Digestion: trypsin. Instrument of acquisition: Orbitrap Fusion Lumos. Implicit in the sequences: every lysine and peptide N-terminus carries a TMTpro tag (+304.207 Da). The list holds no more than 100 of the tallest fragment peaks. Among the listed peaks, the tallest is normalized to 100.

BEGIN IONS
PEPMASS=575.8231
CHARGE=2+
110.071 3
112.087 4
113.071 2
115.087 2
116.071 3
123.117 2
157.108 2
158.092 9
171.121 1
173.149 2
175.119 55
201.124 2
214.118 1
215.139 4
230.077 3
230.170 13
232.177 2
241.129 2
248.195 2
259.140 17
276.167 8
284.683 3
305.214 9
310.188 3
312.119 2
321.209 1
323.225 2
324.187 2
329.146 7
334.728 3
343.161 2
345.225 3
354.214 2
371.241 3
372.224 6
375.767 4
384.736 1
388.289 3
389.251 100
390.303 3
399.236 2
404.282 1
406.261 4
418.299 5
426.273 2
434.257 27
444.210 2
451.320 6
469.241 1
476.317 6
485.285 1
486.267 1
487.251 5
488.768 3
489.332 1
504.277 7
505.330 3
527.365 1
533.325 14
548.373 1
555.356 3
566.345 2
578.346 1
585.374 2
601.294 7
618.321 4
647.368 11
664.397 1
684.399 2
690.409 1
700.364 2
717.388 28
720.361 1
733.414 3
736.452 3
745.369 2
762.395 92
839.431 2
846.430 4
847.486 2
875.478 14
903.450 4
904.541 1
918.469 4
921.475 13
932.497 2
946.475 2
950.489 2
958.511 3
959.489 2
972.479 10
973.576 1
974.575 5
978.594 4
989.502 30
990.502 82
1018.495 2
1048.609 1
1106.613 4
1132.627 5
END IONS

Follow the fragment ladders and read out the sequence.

The neutral mass is 1149.632 Da for the 2+ precursor at m/z 575.8231.

y series read C-terminus first; origin at water plus a proton (19.018):
y1 175.119: +156.101 = R
y2 276.167: +101.048 = T
y3 389.251: +113.084 = L/I
y4 504.277: +115.026 = D
y5 618.321: +114.044 = N
y6 717.388: +99.067 = V
Difference between MH+ and the last y ion: 433.25 = E with the terminal +304.21

b series, read from the N-terminus, beginning at a proton (1.007):
b1 434.257: +433.250 = E with the terminal +304.21
b2 533.325: +99.068 = V
b3 647.368: +114.043 = N
b4 762.395: +115.027 = D
b5 875.478: +113.083 = L/I
The gap from the last b ion to the whole peptide (MH+, less water) is 257.15, which corresponds to a gap (could be R + T, in either order)

matched_peptide = EVNDLTR; calculated_mass = 1149.631 Da. Note that the steps do not separate L from I.

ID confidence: 99%
Marked peaks:
y3 389.251
b4 762.395
y1 175.119
y6 717.388
b1 434.257
y2-NH3 259.140
b2 533.325
b5 875.478
b3 647.368
y1-NH3 158.092
intact tag 305.214
y2 276.167
y5-NH3 601.294
internal VND 329.146
y4 504.277
y3-NH3 372.224
y4-NH3 487.251
y5 618.321
immonium R-NH3 112.087
a1 406.261
internal LT 215.139
internal ND 230.077
a2 505.330
y3-H2O 371.241
b6-H2O 958.511
b4-NH3 745.369
y6-NH3 700.364
a5 847.486
y1-H2O 157.108
internal NDLT 444.210
internal NDL 343.161
internal VN 214.118
y4-H2O 486.267